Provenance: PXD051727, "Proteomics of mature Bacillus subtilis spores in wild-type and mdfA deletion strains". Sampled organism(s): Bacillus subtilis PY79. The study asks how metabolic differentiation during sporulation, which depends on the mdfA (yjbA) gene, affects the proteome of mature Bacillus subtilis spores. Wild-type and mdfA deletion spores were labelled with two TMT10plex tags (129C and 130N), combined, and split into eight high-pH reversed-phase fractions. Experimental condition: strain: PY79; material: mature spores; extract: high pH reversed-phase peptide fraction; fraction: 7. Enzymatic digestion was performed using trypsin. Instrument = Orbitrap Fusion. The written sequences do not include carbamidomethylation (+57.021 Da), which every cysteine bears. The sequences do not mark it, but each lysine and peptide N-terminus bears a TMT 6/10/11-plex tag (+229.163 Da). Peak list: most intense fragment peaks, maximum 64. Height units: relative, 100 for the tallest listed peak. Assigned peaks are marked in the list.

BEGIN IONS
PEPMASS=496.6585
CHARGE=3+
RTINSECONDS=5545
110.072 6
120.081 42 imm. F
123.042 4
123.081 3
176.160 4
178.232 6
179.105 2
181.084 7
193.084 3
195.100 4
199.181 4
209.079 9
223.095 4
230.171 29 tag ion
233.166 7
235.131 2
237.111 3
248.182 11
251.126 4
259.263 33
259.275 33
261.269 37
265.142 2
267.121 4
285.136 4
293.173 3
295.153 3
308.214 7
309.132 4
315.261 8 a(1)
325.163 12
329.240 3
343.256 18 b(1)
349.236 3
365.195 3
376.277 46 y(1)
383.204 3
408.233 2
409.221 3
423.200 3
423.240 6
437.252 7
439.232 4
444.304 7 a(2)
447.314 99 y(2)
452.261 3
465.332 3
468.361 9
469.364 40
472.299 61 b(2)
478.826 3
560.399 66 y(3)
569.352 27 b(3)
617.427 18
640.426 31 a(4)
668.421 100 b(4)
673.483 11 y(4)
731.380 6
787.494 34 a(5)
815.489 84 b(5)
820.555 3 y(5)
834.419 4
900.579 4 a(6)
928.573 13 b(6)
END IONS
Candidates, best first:
#1 LEPVFILAK	secure
Modified residues: only the fixed ones; Monoisotopic mass: 1486.9529 Da; Precursor error: +0.5 ppm; Bond coverage: 8 of 8; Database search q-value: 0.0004